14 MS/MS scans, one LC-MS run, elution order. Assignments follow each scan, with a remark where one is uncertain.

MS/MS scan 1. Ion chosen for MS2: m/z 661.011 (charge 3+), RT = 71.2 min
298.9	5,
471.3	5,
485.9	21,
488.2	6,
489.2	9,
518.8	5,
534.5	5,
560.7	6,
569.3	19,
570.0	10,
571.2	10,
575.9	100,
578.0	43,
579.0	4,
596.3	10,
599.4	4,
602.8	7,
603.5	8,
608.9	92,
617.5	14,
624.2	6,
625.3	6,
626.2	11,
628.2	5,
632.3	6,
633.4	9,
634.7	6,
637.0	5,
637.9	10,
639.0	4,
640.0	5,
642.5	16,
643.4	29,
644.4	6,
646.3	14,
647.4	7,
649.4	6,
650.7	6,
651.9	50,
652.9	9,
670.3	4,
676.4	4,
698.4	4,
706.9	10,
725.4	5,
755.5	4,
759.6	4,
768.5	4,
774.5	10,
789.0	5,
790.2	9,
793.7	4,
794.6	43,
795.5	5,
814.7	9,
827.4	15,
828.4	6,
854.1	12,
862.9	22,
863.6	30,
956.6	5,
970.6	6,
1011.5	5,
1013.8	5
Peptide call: [Formyl]-EVPSKEEPSPVKAEVAEK
Reliability: probable
Modified residues: formylation on the N-terminus
Monoisotopic mass: 1980.0052 Da
Explained intensity: 49%
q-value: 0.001
Order taken from the database: S4-K5, P8-S9, P10-V11, A13-E14, V15-K18
Interpreted peaks: 485.9 is y9(2+), 569.3 is b5, 575.9 is y16(3+), 578.0 is y11(2+), 608.9 is y17(3+), 633.4 is y12-H2O(2+), 642.5 is y12(2+), 646.3 is y6, 647.4 is y6 13C, 706.9 is y13(2+), 768.5 is b14(2+), 774.5 is y7, 814.7 is y15(2+), 827.4 is b7, 828.4 is b7 13C, 862.9 is y16(2+), 970.6 is y9, 1011.5 is b9

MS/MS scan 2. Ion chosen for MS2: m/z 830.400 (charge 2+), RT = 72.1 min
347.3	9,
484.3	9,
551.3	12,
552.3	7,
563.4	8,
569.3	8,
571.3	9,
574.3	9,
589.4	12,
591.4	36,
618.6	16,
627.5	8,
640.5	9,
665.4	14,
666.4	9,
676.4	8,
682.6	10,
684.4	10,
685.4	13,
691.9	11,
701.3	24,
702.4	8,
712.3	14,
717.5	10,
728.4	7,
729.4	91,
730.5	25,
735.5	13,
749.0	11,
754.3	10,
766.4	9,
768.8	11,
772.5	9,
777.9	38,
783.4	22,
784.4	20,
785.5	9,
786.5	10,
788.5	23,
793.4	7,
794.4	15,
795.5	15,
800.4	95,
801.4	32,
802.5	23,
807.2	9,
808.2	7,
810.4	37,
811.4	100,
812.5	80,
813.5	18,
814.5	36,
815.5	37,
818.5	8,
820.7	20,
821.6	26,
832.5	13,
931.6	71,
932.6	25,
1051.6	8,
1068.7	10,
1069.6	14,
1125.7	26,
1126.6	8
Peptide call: no confident match

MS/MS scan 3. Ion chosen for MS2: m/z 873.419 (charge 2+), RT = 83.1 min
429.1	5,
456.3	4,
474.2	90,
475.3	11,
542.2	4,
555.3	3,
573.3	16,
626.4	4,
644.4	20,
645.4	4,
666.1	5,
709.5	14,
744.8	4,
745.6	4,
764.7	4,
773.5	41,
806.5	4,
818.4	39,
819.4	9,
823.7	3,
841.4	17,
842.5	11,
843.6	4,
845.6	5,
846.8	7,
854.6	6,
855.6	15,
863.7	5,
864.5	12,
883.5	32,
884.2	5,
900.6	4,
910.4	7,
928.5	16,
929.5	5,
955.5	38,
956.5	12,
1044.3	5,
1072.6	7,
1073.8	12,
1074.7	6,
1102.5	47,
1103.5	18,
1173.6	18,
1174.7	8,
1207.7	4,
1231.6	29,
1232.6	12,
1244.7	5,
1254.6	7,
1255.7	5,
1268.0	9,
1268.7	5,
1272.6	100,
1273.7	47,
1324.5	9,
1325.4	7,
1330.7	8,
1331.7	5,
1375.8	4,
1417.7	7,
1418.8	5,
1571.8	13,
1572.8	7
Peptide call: SIGASVEFHC[Propionamide]AVPSDR
Reliability: likely
Interpreted peaks: 456.3 is y4-H2O, 474.2 is y4, 475.3 is y4 13C, 555.3 is y5-H2O, 573.3 is y5, 644.4 is y6 or b7, 666.1 is y11(2+), 709.5 is y12(2+), 744.8 is y13(2+), 773.5 is y14(2+), 818.4 is y7, 819.4 is y7 13C, 864.5 is precursor-H2O(2+), 910.4 is b9-H2O, 928.5 is b9, 929.5 is b9 13C, 955.5 is y8, 956.5 is y8 13C, 1102.5 is y9, 1103.5 is y9 13C, 1173.6 is b11, 1174.7 is b11 13C, 1231.6 is y10, 1232.6 is y10 13C, 1244.7 is a12, 1254.6 is b12-H2O, 1255.7 is b12-H2O 13C, 1272.6 is b12, 1273.7 is b12 13C, 1330.7 is y11, 1331.7 is y11 13C, 1417.7 is y12, 1418.8 is y12 13C, 1571.8 is b15, 1572.8 is b15 13C

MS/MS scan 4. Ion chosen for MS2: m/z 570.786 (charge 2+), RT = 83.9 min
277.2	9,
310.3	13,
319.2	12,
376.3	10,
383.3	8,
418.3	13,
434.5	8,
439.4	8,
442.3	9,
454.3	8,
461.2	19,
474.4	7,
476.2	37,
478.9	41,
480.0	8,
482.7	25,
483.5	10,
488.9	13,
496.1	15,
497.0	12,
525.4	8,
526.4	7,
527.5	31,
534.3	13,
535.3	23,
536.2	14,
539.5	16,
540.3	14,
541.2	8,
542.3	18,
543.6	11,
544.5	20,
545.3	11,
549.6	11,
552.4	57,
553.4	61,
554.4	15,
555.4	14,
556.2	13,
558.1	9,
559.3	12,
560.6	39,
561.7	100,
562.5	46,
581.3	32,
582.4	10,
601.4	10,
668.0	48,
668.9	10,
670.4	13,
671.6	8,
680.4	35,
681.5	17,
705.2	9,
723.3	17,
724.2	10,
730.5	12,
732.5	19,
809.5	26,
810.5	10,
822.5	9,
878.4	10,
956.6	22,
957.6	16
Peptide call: SPFEVYVD[Carbamidomethyl]K
Reliability: likely
Interpreted peaks: 319.2 is y2, 418.3 is y3, 461.2 is b4, 478.9 is y7(2+), 527.5 is y8(2+), 542.3 is b5-H2O, 561.7 is precursor-H2O(2+), 581.3 is y4, 582.4 is y4 13C, 680.4 is y5, 681.5 is y5 13C, 809.5 is y6, 810.5 is y6 13C, 822.5 is b7, 956.6 is y7, 957.6 is y7 13C

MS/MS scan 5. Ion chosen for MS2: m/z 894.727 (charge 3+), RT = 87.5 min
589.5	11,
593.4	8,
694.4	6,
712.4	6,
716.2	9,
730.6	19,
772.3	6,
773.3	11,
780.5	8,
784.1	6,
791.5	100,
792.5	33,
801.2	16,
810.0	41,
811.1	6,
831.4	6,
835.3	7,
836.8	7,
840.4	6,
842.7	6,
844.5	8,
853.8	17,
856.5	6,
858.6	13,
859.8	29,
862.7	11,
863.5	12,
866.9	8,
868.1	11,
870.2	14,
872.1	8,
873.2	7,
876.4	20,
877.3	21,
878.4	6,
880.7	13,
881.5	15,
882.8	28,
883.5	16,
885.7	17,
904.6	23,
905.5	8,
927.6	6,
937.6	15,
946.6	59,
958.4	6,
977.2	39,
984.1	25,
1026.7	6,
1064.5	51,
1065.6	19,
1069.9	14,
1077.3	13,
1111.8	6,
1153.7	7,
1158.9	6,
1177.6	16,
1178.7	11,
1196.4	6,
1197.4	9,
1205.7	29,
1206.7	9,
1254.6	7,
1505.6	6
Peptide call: GTNPC[Propionamide]SVNNGDC[Carbamidomethyl]SQLC[Carbamidomethyl]LPTSETTR
Reliability: likely
Interpreted peaks: 589.5 is y10(2+), 593.4 is y5, 694.4 is y6, 712.4 is b7-H2O, 791.5 is y7, 792.5 is y7 13C, 810.0 is b15(2+), 844.5 is b8, 904.6 is y8, 905.5 is y8 13C, 937.6 is b17-H2O(2+), 946.6 is b17(2+), 958.4 is b9, 977.2 is y17(2+), 1026.7 is y18(2+), 1064.5 is y9, 1065.6 is y9 13C, 1069.9 is y19(2+), 1153.7 is b21(2+), 1177.6 is y10, 1178.7 is y10 13C, 1205.7 is y21(2+), 1254.6 is b23(2+), 1505.6 is b14

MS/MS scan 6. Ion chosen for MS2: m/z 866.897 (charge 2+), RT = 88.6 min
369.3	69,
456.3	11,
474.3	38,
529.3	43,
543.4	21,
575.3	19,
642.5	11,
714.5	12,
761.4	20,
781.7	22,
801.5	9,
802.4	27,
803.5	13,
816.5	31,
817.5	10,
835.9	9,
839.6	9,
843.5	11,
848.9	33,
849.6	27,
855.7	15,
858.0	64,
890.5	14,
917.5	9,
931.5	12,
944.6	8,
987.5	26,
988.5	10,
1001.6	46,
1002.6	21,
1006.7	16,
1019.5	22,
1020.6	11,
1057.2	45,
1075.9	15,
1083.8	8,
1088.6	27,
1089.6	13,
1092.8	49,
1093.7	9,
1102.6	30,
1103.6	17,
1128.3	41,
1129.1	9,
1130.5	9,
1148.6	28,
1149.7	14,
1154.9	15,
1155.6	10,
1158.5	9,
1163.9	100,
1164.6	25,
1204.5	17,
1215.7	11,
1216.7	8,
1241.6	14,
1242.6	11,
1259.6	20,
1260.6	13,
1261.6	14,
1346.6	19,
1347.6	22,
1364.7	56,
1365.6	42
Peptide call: LC[Carbamidomethyl]DELTGQC[Propionamide]IC[Carbamidomethyl]PPR
Reliability: likely
Interpreted peaks: 369.3 is y3, 529.3 is y4, 642.5 is y5, 714.5 is b6-H2O, 761.4 is a7, 816.5 is y6, 817.5 is y6 13C, 858.0 is precursor-H2O(2+), 917.5 is b8, 944.6 is y7, 1001.6 is y8, 1002.6 is y8 13C, 1102.6 is y9, 1103.6 is y9 13C, 1204.5 is b10, 1215.7 is y10, 1216.7 is y10 13C, 1346.6 is b11-H2O, 1347.6 is b11-NH3, 1364.7 is b11, 1365.6 is b11 13C

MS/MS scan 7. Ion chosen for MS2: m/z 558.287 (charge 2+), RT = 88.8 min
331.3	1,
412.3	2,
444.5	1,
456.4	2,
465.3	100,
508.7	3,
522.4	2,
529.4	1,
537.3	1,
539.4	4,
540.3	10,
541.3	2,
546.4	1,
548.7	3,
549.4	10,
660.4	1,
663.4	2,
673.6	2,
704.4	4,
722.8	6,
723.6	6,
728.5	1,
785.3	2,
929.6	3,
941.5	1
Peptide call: [Formyl]-AQC[Carbamidomethyl]GGGLLGVR
Reliability: possible
Interpreted peaks: 331.3 is y3, 508.7 is y10(2+), 539.4 is y5-H2O, 540.3 is y5-NH3, 549.4 is precursor-H2O(2+), 941.5 is b10

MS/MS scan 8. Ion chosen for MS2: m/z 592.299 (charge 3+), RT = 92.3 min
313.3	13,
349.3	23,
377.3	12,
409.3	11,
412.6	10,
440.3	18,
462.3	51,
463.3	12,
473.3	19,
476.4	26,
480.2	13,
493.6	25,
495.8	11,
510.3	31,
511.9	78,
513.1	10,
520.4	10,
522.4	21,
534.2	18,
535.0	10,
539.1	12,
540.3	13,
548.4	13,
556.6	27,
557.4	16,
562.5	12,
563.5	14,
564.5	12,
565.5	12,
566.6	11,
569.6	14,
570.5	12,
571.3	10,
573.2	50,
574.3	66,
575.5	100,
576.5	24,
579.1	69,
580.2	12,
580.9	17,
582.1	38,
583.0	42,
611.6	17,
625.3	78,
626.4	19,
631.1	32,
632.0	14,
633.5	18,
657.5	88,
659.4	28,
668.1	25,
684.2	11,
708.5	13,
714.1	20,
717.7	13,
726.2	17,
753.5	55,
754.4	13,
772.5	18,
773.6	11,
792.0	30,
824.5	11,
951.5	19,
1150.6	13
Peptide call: LPAVEPTDQAQYLC[Propionamide]R
Reliability: likely
Interpreted peaks: 313.3 is y4(2+), 349.3 is y2, 377.3 is y5(2+), 462.3 is y3, 463.3 is y3 13C, 476.4 is b9(2+), 510.3 is b5, 511.9 is b10(2+), 534.2 is y8(2+), 625.3 is y4, 626.4 is y4 13C, 633.5 is y10(2+), 657.5 is b12(2+), 708.5 is b7, 714.1 is b13(2+), 753.5 is y5, 754.4 is y5 13C, 824.5 is y6, 951.5 is b9, 1150.6 is b11

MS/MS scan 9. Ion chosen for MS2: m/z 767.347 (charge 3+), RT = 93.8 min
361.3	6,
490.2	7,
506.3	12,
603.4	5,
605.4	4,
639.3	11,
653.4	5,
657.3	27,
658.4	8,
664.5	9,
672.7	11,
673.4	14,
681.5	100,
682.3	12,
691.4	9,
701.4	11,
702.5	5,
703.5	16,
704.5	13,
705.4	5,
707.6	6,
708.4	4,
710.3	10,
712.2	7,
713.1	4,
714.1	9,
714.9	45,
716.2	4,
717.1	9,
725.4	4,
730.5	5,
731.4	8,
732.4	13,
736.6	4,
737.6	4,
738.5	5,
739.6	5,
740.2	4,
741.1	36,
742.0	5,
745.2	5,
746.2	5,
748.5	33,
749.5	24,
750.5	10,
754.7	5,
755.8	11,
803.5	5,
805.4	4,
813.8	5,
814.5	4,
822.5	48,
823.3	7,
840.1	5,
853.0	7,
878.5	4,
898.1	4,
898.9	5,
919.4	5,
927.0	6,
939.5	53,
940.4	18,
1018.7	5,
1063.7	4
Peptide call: [Formyl]-SGFHTVPGQPGC[Carbamidomethyl]QDINEC[Carbamidomethyl]LR
Reliability: unlikely
Interpreted peaks: 639.3 is b6-H2O, 657.3 is b6, 658.4 is b6 13C, 681.5 is y11(2+), 691.4 is y5, 710.3 is y18(3+), 748.5 is b14(2+), 805.4 is b15(2+), 822.5 is y14(2+), 919.4 is y7, 927.0 is b17(2+), 939.5 is b9, 940.4 is b9 13C, 1063.7 is b19(2+)

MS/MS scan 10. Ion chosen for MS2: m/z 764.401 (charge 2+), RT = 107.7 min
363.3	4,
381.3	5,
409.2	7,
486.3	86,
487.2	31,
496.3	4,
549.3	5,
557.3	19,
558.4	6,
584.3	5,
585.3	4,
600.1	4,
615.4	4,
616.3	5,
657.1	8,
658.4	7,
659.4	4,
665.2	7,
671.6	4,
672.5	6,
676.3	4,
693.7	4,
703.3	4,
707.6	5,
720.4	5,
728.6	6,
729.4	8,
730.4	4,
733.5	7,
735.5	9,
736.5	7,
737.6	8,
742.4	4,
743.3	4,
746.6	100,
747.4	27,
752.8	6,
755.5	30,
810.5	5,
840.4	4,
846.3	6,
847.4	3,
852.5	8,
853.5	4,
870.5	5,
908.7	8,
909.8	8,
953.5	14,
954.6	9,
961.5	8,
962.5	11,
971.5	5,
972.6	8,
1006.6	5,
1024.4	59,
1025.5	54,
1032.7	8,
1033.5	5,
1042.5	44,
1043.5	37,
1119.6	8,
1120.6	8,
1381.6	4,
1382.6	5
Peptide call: [Formyl]-LGPISADSTTAPLEK
Reliability: probable
Modified residues: formylation on the N-terminus
Monoisotopic mass: 1526.7828 Da
Explained intensity: 52%
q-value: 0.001
Order taken from the database: L1-I4, D7-T9, P12-E14
Interpreted peaks: 381.3 is a4, 409.2 is b4, 486.3 is y4, 487.2 is y4 13C, 496.3 is b5, 549.3 is b6-H2O, 557.3 is y5, 558.4 is y5 13C, 658.4 is y6, 742.4 is y7-NH3, 755.5 is precursor-H2O(2+), 852.5 is b9-H2O, 853.5 is b9-H2O 13C, 870.5 is b9, 953.5 is b10-H2O, 954.6 is b10-H2O 13C, 961.5 is y9, 971.5 is b10, 1024.4 is b11-H2O, 1032.7 is y10, 1033.5 is y10 13C, 1042.5 is b11, 1043.5 is b11 13C, 1119.6 is y11, 1381.6 is b14

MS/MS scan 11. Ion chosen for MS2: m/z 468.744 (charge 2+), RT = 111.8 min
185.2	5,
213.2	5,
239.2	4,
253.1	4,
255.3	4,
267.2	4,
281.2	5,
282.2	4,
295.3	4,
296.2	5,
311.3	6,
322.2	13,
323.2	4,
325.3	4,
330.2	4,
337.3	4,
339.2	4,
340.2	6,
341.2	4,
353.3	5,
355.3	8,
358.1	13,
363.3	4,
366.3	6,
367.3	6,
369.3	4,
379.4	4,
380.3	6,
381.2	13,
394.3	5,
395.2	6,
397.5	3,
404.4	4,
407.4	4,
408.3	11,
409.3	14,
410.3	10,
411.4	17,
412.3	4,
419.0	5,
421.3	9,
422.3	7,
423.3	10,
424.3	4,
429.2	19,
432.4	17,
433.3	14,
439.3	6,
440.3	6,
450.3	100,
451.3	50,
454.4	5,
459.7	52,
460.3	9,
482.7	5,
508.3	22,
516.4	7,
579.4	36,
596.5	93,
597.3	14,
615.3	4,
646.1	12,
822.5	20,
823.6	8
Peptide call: [Formyl]-DTLASVFR
Reliability: possible
Lower-ranked matches: DT[Formyl]LASVFR (unlikely)
Localization is not certain.
Interpreted peaks (first sequence): 322.2 is y2, 330.2 is a3, 340.2 is b3-H2O, 358.1 is b3, 421.3 is y3, 429.2 is b4, 459.7 is precursor-H2O(2+), 508.3 is y4, 516.4 is b5, 579.4 is y5, 615.3 is b6

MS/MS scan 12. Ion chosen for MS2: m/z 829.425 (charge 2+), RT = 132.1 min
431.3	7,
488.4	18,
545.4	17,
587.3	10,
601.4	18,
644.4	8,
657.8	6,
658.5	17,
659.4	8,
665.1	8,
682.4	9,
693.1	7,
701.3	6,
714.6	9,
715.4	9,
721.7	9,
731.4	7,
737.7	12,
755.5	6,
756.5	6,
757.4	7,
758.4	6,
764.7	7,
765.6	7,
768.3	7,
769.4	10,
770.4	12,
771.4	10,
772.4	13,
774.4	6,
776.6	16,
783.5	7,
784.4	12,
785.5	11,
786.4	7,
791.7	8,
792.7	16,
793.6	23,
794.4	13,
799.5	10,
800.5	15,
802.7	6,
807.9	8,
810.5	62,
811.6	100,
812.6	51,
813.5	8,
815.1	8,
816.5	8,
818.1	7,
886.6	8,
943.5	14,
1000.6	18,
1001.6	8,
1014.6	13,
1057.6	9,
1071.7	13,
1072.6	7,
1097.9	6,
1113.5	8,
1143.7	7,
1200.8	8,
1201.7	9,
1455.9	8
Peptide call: DTLQEAND[Carbamidomethyl]ILNNLK
Reliability: unlikely
Interpreted peaks: 488.4 is y4, 587.3 is b5, 601.4 is y5, 658.5 is b6, 659.4 is b6 13C, 665.1 is y11(2+), 714.6 is y6, 721.7 is y12(2+), 755.5 is b7-NH3, 772.4 is b7, 886.6 is y7, 1000.6 is y8, 1001.6 is y8 13C, 1057.6 is b9, 1071.7 is y9, 1072.6 is y9 13C, 1200.8 is y10

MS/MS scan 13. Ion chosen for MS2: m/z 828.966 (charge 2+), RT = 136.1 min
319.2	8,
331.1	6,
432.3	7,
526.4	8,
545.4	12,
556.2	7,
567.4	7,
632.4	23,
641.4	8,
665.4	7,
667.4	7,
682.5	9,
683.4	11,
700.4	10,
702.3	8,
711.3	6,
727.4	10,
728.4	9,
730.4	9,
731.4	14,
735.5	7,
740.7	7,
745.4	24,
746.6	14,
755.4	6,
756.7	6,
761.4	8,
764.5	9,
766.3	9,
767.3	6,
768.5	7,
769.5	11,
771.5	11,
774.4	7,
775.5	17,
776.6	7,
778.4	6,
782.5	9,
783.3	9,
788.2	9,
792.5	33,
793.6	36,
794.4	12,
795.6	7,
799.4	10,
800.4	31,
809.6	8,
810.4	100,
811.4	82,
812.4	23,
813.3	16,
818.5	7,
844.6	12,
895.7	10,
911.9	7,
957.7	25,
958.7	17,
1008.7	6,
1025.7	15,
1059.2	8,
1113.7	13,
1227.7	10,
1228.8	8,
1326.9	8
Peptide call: SDQVNGVLVLSLLD[Carbamidomethyl]K
Reliability: likely
Interpreted peaks: 319.2 is y2, 331.1 is b3, 432.3 is y3, 526.4 is b5-H2O, 545.4 is y4, 632.4 is y5, 683.4 is b7-NH3, 700.4 is b7, 745.4 is y6, 746.6 is y6 13C, 844.6 is y7, 957.7 is y8, 958.7 is y8 13C, 1008.7 is b10-NH3, 1025.7 is b10, 1113.7 is y10, 1227.7 is y11, 1228.8 is y11 13C, 1326.9 is y12

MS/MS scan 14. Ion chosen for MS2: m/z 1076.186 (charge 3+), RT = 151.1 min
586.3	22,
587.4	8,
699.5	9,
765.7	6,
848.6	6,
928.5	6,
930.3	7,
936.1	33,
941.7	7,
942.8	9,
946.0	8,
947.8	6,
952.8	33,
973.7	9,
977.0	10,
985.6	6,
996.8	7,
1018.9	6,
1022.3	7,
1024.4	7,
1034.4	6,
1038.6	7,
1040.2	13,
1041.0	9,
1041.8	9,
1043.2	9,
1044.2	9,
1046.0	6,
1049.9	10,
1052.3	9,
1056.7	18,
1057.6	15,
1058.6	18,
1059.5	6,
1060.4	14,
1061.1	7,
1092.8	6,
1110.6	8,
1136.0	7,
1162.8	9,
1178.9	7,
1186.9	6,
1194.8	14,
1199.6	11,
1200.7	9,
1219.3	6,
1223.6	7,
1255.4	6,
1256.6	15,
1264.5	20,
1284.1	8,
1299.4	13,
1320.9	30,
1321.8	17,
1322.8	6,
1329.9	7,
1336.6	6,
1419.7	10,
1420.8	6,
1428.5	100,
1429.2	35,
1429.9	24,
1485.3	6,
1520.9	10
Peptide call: DPSAPC[Carbamidomethyl]SLTDALDHFQVDSLDEIIPNDLK selected as M+1
Reliability: probable
Modified residues: carbamidomethylation on C6
Monoisotopic mass: 3224.5183 Da
Explained intensity: 34%
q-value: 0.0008
Order taken from the database: D1-A4, P5-L8, T9-D18, S19-D21, E22-I23, P25-K29
Interpreted peaks: 586.3 is y5, 587.4 is y5 13C, 699.5 is y6, 941.7 is y8, 952.8 is y25(3+), 985.6 is b18(2+), 1038.6 is y9-H2O, 1199.6 is y21(2+), 1256.6 is y11 or y22(2+), 1264.5 is b23(2+), 1320.9 is b24(2+), 1428.5 is y25(2+)

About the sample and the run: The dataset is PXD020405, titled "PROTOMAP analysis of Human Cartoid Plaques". Sample from Homo sapiens. Protease for the digest: trypsin. Fragmented using CID. MS2 resolution: low (0.5 m/z tolerance).